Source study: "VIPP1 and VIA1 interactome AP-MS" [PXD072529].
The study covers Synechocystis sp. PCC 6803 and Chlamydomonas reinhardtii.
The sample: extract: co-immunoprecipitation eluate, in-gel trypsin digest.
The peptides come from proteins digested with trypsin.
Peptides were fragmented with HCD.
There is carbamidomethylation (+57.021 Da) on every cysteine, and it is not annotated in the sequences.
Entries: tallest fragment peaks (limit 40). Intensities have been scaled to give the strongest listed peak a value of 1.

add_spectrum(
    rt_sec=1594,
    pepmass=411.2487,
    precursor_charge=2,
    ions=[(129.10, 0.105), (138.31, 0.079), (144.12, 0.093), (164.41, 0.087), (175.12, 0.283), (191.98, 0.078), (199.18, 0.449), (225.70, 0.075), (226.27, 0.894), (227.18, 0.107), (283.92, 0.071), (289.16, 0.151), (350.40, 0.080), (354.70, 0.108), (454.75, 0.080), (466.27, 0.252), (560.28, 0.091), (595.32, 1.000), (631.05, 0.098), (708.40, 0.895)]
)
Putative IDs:
  ILEPPPR, almost certain
Modifications: none; Error: +2.6 ppm; Share of listed intensity explained: 64%; Bond coverage: 4 of 6; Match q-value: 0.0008; From protein: Guanylate cyclase domain-containing protein (CHLRE_07g348650v5, A0A2K3DL70); Residues: 821-827; Protein's organism: Chlamydomonas reinhardtii; Order not fixed by the main ion series: none
Matched peaks: 175.12 -> y1+, 199.18 -> a2+, 227.18 -> b2+, 289.16 -> y5-H2O++, 354.70 -> y6++, 466.27 -> y4+, 595.32 -> y5+, 708.40 -> y6+